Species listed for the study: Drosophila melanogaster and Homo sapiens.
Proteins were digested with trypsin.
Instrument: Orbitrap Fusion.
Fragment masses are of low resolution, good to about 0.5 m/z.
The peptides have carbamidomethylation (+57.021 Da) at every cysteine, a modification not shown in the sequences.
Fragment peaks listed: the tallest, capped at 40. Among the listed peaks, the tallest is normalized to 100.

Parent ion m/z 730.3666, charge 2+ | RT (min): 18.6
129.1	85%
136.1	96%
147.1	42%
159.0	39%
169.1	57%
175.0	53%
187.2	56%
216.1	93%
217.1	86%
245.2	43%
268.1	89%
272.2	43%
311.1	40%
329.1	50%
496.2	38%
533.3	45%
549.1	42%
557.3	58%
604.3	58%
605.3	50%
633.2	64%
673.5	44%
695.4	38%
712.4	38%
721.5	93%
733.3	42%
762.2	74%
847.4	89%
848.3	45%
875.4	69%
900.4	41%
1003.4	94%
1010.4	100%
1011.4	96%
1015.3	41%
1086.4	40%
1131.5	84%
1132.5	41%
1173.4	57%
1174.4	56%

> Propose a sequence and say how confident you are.
NTLQQIEHYASR
ID confidence: 99%

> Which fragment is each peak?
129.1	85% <unknown>
136.1	96% <imm Y>
147.1	42% <unknown>
159.0	39% <unknown>
169.1	57% <unknown>
175.0	53% <y1>
187.2	56% <unknown>
216.1	93% <b2>
217.1	86% <unknown>
245.2	43% <unknown>
268.1	89% <unknown>
272.2	43% <unknown>
311.1	40% <b3-H2O>
329.1	50% <b3>
496.2	38% <y4>
533.3	45% <unknown>
549.1	42% <unknown>
557.3	58% <unknown>
604.3	58% <unknown>
605.3	50% <unknown>
633.2	64% <y5>
673.5	44% <y11^2>
695.4	38% <unknown>
712.4	38% <unknown>
721.5	93% <precursor-H2O^2>
733.3	42% <unknown>
762.2	74% <y6>
847.4	89% <unknown>
848.3	45% <unknown>
875.4	69% <y7>
900.4	41% <unknown>
1003.4	94% <y8>
1010.4	100% <unknown>
1011.4	96% <unknown>
1015.3	41% <unknown>
1086.4	40% <unknown>
1131.5	84% <y9>
1132.5	41% <y9 13C>
1173.4	57% <unknown>
1174.4	56% <unknown>